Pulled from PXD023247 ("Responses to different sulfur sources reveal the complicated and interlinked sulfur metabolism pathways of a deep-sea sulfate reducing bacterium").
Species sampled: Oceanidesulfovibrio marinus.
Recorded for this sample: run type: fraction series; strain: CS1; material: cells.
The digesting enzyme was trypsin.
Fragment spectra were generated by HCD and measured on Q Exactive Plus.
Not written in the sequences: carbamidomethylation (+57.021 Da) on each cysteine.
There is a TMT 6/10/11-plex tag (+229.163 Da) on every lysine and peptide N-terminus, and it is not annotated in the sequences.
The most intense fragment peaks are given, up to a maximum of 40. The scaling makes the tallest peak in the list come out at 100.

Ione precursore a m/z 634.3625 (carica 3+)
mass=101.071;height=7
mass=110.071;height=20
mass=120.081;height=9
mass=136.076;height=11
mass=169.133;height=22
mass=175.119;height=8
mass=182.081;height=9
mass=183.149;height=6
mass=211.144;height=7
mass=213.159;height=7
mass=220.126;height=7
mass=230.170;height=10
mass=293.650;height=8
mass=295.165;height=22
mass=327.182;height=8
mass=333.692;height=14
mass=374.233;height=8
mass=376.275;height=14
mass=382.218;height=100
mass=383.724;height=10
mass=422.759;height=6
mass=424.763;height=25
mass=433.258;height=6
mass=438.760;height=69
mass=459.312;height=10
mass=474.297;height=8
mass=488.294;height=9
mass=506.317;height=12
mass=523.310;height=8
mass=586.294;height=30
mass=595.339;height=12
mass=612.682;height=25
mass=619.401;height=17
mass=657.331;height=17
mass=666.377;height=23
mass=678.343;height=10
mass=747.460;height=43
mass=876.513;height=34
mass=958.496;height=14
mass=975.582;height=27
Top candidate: YLLQPVSTLAPGAEGR
Assignment confidence: 90%
Mods: only the fixed ones; Formula: C83[13C]4H142N21[15N]O25; Precursor error: +1.9 ppm
Fragment annotation:
747.460	b4
586.294	y6
619.401	b3
657.331	y7
958.496	y10
506.317	b2
136.076	imm Y
230.170	intact tag
175.119	y1
293.650	y6++
101.071	imm Q